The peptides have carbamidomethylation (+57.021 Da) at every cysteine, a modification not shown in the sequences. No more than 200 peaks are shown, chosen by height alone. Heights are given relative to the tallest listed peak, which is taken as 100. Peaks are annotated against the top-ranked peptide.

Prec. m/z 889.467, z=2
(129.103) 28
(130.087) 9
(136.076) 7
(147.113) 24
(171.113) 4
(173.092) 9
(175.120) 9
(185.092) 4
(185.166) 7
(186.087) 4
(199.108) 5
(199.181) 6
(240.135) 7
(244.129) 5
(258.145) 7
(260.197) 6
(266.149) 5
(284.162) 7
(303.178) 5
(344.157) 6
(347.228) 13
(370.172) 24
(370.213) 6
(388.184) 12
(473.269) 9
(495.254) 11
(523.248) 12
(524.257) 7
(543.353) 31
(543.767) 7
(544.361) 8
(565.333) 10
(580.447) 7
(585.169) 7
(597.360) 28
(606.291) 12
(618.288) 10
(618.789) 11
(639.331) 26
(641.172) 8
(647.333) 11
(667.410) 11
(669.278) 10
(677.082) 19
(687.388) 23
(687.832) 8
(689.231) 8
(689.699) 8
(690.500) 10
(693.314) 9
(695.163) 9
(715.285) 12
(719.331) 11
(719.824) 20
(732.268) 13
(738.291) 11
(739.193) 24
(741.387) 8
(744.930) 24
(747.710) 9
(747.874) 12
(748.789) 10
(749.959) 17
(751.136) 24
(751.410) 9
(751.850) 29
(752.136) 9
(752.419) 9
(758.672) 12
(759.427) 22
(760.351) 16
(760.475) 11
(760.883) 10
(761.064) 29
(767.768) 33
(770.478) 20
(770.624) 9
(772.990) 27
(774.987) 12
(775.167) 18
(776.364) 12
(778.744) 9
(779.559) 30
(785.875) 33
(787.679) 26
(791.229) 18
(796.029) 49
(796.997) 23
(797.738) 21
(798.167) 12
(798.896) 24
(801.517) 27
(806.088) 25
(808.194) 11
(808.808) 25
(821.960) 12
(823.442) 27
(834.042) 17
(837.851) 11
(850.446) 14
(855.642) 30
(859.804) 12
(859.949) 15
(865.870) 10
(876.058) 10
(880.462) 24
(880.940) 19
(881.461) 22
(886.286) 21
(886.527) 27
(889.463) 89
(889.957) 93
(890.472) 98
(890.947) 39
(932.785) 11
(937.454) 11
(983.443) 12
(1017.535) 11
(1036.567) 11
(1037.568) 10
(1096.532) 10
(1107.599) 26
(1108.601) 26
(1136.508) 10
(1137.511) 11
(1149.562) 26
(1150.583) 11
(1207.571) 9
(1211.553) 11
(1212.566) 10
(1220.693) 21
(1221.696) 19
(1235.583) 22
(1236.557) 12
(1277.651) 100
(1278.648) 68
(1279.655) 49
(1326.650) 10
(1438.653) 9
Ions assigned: 147.113 [y1+], 260.197 [y2+], 347.228 [y3+], 543.353 [y5+], 1017.535 [y9+], 1277.651 [y11+], 639.331 [y11++], 173.092 [b2+], 244.129 [b3+], 388.184 [b5+], 1136.508 [b11+], 1235.583 [b12+], 618.288 [b12++], 129.103 [y1-H2O+], 130.087 [y1-NH3+], 370.172 [b5-H2O+], 1207.571 [a12+], 880.940 [prec-NH3++], 889.463 [prec++], 136.076 [immonium Y], 544.361 [y5+ 13C], 618.789 [b12++ 13C], 889.957 [prec++ 13C], 1137.511 [b11+ 13C], 1278.648 [y11+ 13C], 1279.655 [y11+ 13C2]
Sequences that fit:
1) TAASGIPYHSEVPVSLK plus a sodium ion in place of a proton (+21.982 Da), site not determined (probable, 90%)
Protein: Spectrin beta chain, non-erythrocytic 1 (SPTBN1, Q01082)
Position in protein: 2242-2258
Organism: Homo sapiens
Observed mass: 1776.919 Da

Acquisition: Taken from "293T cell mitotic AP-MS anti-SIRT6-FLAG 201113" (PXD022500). The sample material stems from Homo sapiens. Sample conditions: strain: HEK293T; material: cells; treatment: paclitaxel (mitotic arrest); time: mitosis; medium: DMEM with 10% fetal bovine serum; extract: anti-FLAG immunoprecipitation, in-gel digest. Protein cleavage by trypsin. Fragmentation was carried out by HCD, with Q Exactive HF as the instrument.